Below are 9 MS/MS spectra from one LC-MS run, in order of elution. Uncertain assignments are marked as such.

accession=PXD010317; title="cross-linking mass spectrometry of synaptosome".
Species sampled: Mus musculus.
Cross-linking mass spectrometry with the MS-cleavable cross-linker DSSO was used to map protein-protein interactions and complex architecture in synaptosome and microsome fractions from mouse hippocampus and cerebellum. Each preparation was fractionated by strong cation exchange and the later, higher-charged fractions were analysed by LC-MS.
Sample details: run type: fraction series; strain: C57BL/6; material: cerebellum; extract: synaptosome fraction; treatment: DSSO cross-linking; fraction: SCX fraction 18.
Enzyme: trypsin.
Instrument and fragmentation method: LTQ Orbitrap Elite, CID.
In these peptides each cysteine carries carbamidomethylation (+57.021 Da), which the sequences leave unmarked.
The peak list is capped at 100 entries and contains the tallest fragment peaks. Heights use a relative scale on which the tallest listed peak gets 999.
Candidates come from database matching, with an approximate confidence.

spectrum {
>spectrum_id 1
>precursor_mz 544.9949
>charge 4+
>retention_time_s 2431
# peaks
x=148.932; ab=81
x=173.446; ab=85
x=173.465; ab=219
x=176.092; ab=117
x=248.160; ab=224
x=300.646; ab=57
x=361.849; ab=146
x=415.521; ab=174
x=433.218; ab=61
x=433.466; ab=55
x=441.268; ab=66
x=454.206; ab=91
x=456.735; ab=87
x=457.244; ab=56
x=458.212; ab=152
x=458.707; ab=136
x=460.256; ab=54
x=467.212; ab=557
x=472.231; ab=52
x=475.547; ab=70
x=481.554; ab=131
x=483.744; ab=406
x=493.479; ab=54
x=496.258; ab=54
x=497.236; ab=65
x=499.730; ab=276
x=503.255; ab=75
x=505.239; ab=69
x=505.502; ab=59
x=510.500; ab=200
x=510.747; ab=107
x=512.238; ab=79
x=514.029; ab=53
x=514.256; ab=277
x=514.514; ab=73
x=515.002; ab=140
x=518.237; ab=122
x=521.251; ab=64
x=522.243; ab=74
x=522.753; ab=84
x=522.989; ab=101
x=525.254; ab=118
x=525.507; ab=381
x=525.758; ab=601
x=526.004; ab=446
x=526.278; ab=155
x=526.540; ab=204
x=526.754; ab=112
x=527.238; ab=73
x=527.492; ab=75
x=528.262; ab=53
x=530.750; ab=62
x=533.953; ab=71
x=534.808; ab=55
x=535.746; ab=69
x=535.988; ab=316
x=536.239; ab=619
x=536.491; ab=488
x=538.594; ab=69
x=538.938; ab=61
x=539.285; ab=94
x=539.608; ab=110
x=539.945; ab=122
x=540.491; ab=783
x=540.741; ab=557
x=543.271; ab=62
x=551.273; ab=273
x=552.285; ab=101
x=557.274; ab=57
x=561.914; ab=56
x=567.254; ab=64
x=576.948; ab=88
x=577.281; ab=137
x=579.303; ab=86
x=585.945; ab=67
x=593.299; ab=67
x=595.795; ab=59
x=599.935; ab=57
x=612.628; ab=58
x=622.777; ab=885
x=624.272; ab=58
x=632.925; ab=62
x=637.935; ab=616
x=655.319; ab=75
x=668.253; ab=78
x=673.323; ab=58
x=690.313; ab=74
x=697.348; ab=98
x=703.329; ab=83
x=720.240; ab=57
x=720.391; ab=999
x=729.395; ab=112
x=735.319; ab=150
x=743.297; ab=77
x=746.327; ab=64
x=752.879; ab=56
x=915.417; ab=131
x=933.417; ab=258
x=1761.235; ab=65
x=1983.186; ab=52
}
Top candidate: DRRGDAGALDGCPTQEDDTK (confidence 90%)
Modified residues: only the fixed ones
Calculated monoisotopic mass: 2175.9451 Da
Mass error: +2.5 ppm
Matched peaks: 248.160 is y2, 300.646 is b5(2+), 415.521 is b12(3+), 456.735 is b9(2+), 458.212 is y8-H2O(2+), 467.212 is y8(2+), 481.554 is b14(3+), 505.239 is b10-H2O(2+), 514.256 is b10(2+), 540.491 is prec-H2O(4+), 540.741 is prec-NH3(4+), 567.254 is b16(3+), 622.777 is b12(2+), 735.319 is y6, 915.417 is y8-H2O, 933.417 is y8

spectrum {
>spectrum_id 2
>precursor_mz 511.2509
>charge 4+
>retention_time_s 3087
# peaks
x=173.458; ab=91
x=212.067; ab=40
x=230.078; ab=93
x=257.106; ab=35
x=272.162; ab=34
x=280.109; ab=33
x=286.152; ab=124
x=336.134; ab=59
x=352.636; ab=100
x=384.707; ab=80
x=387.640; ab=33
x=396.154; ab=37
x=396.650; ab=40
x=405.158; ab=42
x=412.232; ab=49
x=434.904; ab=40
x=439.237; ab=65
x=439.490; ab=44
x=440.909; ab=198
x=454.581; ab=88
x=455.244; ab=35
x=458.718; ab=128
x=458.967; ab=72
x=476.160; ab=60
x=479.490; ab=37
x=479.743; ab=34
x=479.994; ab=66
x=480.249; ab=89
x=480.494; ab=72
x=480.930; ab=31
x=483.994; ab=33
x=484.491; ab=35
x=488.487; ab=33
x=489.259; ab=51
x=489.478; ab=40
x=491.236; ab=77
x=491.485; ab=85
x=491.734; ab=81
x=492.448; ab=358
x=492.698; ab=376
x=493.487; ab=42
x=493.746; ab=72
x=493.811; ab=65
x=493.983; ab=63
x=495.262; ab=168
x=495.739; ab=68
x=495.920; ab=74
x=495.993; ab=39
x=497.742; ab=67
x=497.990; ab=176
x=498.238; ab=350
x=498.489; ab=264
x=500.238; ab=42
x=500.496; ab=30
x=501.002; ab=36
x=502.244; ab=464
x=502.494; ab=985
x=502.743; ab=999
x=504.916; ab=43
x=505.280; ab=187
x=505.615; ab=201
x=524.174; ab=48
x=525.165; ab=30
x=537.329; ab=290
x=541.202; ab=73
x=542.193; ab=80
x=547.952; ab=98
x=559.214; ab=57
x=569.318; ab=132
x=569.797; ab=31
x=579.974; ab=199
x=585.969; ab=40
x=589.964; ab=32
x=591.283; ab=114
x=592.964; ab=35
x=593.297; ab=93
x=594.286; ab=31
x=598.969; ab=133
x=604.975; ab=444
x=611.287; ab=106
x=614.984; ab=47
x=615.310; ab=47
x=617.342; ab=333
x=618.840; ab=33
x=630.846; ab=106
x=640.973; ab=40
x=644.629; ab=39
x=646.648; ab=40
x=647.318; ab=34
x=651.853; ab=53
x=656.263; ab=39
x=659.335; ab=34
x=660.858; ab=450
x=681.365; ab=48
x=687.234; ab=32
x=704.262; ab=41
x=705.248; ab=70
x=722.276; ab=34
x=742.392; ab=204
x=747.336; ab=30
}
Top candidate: DNGNGTYSCSYVPRKPVK (confidence 90%)
Modified residues: only the fixed ones
Calculated monoisotopic mass: 2040.9687 Da
Mass error: +2.8 ppm
Matched peaks: 212.067 is b2-H2O, 230.078 is b2, 440.909 is y11(3+), 493.811 is y8(2+), 495.262 is y12(3+), 537.329 is y9(2+), 541.202 is b6-H2O, 547.952 is y14(3+), 559.214 is b6, 585.969 is y15(3+), 604.975 is y16(3+), 617.342 is y10(2+), 651.853 is y11-H2O(2+), 660.858 is y11(2+), 704.262 is b7-H2O, 705.248 is b7-NH3, 722.276 is b7, 742.392 is y12(2+)

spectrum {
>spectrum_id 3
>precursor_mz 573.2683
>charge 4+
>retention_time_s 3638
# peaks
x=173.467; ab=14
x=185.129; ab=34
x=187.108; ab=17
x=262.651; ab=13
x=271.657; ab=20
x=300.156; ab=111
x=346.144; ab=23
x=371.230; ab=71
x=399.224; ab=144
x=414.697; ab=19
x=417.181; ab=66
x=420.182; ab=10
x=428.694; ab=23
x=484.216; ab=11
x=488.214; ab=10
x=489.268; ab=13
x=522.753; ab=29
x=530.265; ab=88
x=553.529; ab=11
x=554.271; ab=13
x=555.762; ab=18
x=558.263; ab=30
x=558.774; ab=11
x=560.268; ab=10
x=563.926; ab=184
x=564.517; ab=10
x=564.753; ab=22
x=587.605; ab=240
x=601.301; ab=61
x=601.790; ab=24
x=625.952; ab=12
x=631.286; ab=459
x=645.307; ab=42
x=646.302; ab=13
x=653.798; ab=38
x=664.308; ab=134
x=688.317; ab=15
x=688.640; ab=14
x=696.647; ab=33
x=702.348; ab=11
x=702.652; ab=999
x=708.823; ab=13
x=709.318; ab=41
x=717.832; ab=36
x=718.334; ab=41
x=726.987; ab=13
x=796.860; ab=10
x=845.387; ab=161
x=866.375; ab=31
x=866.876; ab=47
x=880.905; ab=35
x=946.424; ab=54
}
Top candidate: AIDVMAPSSESSAPSHSMSSRR (confidence 90%)
Modified residues: none
Calculated monoisotopic mass: 2289.0478 Da
Mass error: -1.6 ppm
Matched peaks: 185.129 is b2, 300.156 is b3, 346.144 is int(DVM), 371.230 is a4, 399.224 is b4, 417.181 is int(DVMA), 522.753 is y9(2+), 530.265 is b5, 563.926 is y16(3+), 587.605 is y17(3+), 601.301 is b6, 601.790 is y11(2+), 631.286 is y18(3+), 645.307 is y12(2+), 664.308 is y19(3+), 702.652 is y20(3+), 796.860 is y15(2+), 845.387 is y16(2+), 880.905 is y17(2+), 946.424 is y18(2+)

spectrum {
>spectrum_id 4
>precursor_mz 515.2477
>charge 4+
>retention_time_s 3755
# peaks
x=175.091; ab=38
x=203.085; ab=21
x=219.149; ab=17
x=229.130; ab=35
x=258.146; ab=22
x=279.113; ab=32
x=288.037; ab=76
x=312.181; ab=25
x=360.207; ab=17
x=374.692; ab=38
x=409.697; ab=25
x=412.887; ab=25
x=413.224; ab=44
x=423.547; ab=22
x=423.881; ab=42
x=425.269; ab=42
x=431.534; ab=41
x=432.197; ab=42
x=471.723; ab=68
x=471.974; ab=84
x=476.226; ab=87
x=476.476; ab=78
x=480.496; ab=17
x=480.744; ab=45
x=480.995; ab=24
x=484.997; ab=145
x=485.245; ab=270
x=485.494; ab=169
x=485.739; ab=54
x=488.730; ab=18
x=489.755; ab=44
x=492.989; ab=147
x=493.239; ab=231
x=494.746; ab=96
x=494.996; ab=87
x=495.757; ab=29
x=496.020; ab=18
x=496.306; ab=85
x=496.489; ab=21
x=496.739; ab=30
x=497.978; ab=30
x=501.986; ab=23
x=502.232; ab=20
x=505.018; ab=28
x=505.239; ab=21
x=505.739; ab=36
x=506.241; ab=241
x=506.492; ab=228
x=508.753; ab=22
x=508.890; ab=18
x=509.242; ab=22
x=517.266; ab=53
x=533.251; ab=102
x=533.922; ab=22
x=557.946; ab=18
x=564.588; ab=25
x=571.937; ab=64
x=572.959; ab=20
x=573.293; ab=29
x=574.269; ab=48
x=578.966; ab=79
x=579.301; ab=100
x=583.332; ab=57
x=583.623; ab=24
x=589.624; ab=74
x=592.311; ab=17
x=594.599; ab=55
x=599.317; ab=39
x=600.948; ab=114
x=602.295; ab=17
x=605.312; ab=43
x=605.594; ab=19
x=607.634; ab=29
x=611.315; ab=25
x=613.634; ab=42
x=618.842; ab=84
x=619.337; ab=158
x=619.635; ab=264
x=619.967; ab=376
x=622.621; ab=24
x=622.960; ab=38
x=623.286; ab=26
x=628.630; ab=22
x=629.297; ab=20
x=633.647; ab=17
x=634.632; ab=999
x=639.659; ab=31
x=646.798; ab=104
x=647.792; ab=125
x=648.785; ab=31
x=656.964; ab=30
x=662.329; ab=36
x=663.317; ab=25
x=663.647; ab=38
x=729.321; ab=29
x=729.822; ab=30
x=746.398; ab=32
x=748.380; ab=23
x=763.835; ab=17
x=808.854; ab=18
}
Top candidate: GVTSNAVHPGNMM[+15.9949]YSAIHR (confidence 60%); alternatively GVTSNAVHPGNM[+15.9949]MYSAIHR (confidence 40%)
Matched peaks, taking the likeliest candidate: 258.146 is b3, 312.181 is y2, 374.692 is b8-H2O(2+), 425.269 is y3, 431.534 is y11(3+), 476.226 is y17(4+), 476.476 is y17(4+)+i, 496.306 is y4, 508.753 is b11-H2O(2+), 509.242 is b11-NH3(2+), 533.922 is y14(3+), 571.937 is y15(3+), 574.269 is b12-H2O(2+), 583.332 is y5, 600.948 is y16(3+), 611.315 is b7-H2O, 628.630 is b18(3+), 634.632 is y17(3+), 646.798 is y11(2+), 647.792 is b13-H2O(2+), 729.321 is b14-H2O(2+), 729.822 is b14-H2O(2+)+i, 746.398 is y6, 748.380 is b8-H2O, 808.854 is b16-NH3(2+)

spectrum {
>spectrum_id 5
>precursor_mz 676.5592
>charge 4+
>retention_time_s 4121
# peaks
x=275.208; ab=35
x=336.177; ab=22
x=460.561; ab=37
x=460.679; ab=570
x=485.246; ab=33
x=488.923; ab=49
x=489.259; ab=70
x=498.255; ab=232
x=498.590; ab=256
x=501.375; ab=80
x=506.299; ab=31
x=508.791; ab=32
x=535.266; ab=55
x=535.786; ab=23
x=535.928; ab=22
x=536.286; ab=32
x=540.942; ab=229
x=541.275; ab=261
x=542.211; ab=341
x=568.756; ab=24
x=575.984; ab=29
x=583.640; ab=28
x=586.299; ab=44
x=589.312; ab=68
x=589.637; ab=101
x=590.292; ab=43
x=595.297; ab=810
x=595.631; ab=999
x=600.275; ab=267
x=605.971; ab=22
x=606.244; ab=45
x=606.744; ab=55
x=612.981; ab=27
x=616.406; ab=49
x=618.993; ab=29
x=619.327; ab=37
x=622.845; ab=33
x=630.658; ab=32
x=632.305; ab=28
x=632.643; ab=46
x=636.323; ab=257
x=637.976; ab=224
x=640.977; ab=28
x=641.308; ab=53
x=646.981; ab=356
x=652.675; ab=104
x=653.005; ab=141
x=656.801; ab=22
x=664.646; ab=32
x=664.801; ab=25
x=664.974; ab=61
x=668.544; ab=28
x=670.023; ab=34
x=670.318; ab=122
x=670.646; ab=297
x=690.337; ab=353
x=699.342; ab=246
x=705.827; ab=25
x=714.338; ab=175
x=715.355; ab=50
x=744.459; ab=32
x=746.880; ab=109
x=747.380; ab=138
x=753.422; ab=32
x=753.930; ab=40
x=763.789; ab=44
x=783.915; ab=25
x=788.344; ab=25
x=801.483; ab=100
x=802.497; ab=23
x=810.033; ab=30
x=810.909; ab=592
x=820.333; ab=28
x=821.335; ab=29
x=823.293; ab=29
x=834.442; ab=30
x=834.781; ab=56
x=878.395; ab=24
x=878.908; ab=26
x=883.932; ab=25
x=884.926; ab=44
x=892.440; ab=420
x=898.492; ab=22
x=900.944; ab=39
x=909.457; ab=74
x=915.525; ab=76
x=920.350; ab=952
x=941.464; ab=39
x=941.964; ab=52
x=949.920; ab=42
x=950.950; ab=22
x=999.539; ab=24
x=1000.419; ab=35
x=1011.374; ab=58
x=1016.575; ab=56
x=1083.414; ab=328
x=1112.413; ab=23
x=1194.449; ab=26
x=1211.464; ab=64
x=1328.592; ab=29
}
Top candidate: AGIPQHHPPMAQNLQYPDDSDDEK (confidence 90%)
Modified residues: none
Calculated monoisotopic mass: 2702.2031 Da
Mass error: +1.7 ppm
Matched peaks: 460.561 is b13(3+), 460.679 is y8(2+), 498.255 is b14(3+), 498.590 is b14(3+)+i, 540.942 is b15(3+), 541.275 is b15(3+)+i, 542.211 is y9(2+), 595.297 is b16(3+), 595.631 is b16(3+)+i, 606.244 is y10(2+), 606.744 is y10(2+)+i, 690.337 is b13(2+), 746.880 is b14(2+), 747.380 is b14(2+)+i, 810.033 is b22(3+), 810.909 is b15(2+), 823.293 is y7, 883.932 is b16-NH3(2+), 892.440 is b16(2+), 920.350 is y8, 1083.414 is y9, 1194.449 is y10-NH3, 1211.464 is y10

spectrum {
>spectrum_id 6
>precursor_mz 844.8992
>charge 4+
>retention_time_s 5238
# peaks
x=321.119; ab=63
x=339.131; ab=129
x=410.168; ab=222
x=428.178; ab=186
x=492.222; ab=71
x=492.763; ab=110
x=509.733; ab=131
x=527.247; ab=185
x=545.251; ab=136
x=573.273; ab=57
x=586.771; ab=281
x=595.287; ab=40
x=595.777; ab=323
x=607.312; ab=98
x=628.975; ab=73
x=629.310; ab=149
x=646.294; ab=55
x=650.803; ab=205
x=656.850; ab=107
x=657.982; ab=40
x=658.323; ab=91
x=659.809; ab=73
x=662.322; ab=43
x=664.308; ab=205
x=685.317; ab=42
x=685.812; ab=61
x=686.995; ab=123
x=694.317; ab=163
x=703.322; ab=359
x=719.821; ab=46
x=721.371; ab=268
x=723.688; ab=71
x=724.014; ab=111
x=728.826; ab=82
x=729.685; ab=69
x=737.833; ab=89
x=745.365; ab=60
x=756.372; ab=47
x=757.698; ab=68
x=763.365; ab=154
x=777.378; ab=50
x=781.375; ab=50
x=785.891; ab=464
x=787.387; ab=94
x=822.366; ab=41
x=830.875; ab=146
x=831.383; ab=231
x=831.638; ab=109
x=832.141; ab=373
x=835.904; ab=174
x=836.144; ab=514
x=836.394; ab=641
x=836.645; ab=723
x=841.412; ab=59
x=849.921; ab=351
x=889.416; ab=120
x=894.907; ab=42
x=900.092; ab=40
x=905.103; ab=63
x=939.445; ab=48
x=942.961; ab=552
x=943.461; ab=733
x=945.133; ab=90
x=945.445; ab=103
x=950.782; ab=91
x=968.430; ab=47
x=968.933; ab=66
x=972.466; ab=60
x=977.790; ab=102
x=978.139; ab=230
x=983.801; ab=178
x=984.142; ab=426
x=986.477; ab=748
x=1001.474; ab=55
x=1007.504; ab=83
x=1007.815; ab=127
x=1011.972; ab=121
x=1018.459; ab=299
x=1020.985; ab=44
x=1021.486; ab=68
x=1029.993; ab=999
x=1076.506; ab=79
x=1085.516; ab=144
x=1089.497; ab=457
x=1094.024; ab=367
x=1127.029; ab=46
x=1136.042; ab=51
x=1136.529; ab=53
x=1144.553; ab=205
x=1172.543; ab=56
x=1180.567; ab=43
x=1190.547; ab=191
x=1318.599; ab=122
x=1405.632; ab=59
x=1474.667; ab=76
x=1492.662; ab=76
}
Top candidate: [-17.0265]-QGSTAVHPQEATQSSWQEEVTQGPHSFQRR (confidence 99%)
Modified residues: cyclisation to pyroglutamate on the N-terminus
Calculated monoisotopic mass: 3375.5617 Da
Mass error: +1.8 ppm
Matched peaks: 339.131 is b4-H2O, 410.168 is b5-H2O, 428.178 is b5, 492.222 is int(HPQE), 492.763 is y8(2+), 509.733 is b10(2+), 527.247 is b6, 545.251 is b11(2+), 586.771 is b12-H2O(2+), 595.777 is b12(2+), 607.312 is y10(2+), 628.975 is y15(3+), 629.310 is y15(3+)+i, 646.294 is b7-H2O, 650.803 is b13-H2O(2+), 656.850 is y11(2+), 657.982 is y16(3+), 659.809 is b13(2+), 664.308 is b7, 686.995 is y17(3+), 694.317 is b14-H2O(2+), 703.322 is b14(2+), 721.371 is y12(2+), 729.685 is y18(3+), 737.833 is b15-H2O(2+), 763.365 is y19(3+), 777.378 is y13-NH3(2+), 785.891 is y13(2+), 830.875 is b16-H2O(2+), 831.383 is b16-H2O(2+)+i, 841.412 is y14-NH3(2+), 849.921 is y14(2+), 889.416 is b9, 894.907 is b17-H2O(2+), 905.103 is y23(3+), 942.961 is y15(2+), 943.461 is y15(2+)+i, 950.782 is y24(3+), 968.430 is b18(2+), 968.933 is b18(2+)+i, 983.801 is y25(3+), 984.142 is y25(3+)+i, 986.477 is y16(2+), 1018.459 is b10, 1020.985 is y17-H2O(2+), 1021.486 is y17-NH3(2+), 1029.993 is y17(2+), 1085.516 is y18-NH3(2+), 1089.497 is b11, 1094.024 is y18(2+), 1136.042 is y19-NH3(2+), 1144.553 is y19(2+), 1172.543 is b12-H2O, 1190.547 is b12, 1318.599 is b13, 1405.632 is b14, 1474.667 is b15-H2O, 1492.662 is b15

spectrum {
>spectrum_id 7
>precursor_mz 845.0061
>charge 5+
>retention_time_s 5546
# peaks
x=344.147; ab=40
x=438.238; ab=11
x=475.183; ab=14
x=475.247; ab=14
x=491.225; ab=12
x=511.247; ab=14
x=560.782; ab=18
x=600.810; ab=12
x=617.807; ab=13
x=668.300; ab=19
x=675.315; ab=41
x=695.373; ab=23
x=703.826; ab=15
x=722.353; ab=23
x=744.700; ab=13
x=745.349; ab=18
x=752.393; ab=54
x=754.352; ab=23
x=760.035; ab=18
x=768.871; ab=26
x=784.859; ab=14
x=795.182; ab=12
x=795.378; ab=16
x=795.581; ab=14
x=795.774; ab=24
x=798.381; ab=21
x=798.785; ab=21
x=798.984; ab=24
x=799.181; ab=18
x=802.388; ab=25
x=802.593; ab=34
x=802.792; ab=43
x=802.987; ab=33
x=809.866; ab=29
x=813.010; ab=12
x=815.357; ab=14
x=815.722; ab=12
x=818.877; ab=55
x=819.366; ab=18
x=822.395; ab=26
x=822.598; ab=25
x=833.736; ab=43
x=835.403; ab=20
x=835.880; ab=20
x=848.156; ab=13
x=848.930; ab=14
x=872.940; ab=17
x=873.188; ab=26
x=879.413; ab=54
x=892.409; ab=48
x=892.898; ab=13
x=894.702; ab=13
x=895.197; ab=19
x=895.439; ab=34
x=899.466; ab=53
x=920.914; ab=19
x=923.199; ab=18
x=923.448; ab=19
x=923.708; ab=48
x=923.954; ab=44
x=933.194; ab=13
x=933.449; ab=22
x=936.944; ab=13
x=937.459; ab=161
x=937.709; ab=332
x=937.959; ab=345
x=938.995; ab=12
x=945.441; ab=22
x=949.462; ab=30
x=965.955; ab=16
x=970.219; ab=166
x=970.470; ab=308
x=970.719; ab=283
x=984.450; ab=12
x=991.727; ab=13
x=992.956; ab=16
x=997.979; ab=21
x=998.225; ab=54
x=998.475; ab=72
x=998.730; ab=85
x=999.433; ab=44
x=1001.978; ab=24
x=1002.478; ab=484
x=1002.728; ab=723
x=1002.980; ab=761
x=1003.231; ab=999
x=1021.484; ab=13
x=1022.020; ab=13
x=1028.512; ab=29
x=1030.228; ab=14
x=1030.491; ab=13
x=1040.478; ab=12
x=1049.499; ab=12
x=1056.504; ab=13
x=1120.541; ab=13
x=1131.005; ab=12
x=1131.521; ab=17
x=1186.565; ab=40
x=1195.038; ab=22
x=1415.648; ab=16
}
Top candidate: DVEMGNSVIEENEM[+15.9949]KKPYQLIAQDNEPEKPVADSETK (confidence 55%)
Matched peaks: 344.147 is b3, 475.183 is b4, 600.810 is y11(2+), 722.353 is y13(2+), 879.413 is y16(2+), 945.441 is b9, 1186.565 is y21(2+)

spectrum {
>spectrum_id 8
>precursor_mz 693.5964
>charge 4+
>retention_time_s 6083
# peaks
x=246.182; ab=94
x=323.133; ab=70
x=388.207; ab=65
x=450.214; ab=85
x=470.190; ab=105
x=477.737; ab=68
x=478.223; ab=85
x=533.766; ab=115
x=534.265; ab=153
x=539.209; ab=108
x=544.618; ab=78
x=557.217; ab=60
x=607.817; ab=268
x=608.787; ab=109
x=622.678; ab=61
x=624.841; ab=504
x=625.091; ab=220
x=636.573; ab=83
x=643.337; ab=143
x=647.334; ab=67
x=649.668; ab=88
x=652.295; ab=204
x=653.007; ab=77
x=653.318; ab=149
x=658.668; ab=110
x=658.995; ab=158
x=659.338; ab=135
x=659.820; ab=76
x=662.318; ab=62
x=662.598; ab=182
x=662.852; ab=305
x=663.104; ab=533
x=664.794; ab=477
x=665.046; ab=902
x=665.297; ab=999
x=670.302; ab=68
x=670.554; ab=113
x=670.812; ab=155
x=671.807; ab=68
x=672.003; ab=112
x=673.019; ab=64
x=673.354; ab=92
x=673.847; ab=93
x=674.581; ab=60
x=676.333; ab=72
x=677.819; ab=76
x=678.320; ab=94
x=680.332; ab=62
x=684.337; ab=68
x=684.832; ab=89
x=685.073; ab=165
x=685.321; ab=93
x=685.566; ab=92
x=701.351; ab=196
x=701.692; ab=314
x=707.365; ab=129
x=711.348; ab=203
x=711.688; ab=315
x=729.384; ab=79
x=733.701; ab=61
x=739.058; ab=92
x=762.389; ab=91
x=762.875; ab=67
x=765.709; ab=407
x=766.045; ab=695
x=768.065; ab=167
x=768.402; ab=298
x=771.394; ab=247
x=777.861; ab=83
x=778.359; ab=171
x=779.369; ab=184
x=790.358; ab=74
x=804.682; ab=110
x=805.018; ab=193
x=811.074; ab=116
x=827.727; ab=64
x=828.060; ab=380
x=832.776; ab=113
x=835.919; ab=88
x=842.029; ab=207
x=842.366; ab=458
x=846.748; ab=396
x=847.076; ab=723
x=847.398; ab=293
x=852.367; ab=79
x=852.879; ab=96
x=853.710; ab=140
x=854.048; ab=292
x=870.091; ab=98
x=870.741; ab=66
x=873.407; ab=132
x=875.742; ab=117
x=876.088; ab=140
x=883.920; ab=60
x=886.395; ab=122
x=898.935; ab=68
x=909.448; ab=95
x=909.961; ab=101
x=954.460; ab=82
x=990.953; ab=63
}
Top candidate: [-17.0265]-QTQESIQRFEQQAGLRDAGYTPHK (confidence 99%)
Modified residues: cyclisation to pyroglutamate on the N-terminus
Calculated monoisotopic mass: 2770.3423 Da
Mass error: +5.1 ppm
Matched peaks: 323.133 is b3-H2O, 470.190 is b4, 477.737 is b8(2+), 539.209 is b5-H2O, 557.217 is b5, 607.817 is y11(2+), 643.337 is y12(2+), 652.295 is b6-H2O, 658.668 is y17(3+), 670.302 is b6, 670.812 is b11-H2O(2+), 684.337 is y6-H2O, 685.321 is y6-NH3, 701.351 is y18(3+), 701.692 is y18(3+)+i, 707.365 is y13(2+), 739.058 is y19(3+), 762.389 is y14-H2O(2+), 762.875 is y14-NH3(2+), 768.065 is y20(3+), 768.402 is y20(3+)+i, 771.394 is y14(2+), 779.369 is b13(2+), 811.074 is y21(3+), 835.919 is y15(2+), 875.742 is b23(3+), 909.448 is y16(2+), 954.460 is b8

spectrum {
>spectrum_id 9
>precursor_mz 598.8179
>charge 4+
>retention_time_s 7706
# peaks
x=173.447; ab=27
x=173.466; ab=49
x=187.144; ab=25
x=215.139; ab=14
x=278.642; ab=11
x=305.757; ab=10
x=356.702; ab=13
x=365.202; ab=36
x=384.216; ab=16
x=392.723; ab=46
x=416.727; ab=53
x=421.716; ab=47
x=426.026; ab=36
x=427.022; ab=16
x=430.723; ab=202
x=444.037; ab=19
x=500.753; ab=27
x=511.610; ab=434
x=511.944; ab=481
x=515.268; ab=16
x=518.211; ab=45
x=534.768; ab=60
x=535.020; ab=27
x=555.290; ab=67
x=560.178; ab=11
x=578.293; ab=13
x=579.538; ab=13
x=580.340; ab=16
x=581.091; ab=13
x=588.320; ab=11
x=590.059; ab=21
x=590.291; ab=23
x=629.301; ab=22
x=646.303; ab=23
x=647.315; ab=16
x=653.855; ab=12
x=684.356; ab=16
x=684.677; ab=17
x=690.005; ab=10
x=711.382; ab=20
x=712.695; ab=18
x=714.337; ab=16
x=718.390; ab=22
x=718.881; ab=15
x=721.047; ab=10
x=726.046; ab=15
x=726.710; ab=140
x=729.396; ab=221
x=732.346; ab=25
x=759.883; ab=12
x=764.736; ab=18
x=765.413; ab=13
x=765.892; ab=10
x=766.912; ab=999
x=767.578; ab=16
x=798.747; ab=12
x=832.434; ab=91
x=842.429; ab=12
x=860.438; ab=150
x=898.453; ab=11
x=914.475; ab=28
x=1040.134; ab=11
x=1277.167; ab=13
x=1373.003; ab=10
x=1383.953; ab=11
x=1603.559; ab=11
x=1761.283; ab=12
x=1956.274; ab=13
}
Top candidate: TLKPGTMMPEAFLQEAQIMKK (confidence 90%)
Modified residues: none
Calculated monoisotopic mass: 2391.2364 Da
Mass error: +2.5 ppm
Matched peaks: 187.144 is a2, 215.139 is b2, 365.202 is b7(2+), 421.716 is b8-H2O(2+), 430.723 is b8(2+), 511.610 is y13(3+), 511.944 is y13(3+)+i, 518.211 is int(PGTMM), 534.768 is b10-H2O(2+), 555.290 is y14(3+), 580.340 is b6-H2O, 711.382 is b7-H2O, 718.390 is y12(2+), 726.710 is y19(3+), 729.396 is b7, 766.912 is y13(2+), 832.434 is y14(2+), 842.429 is b8-H2O, 860.438 is b8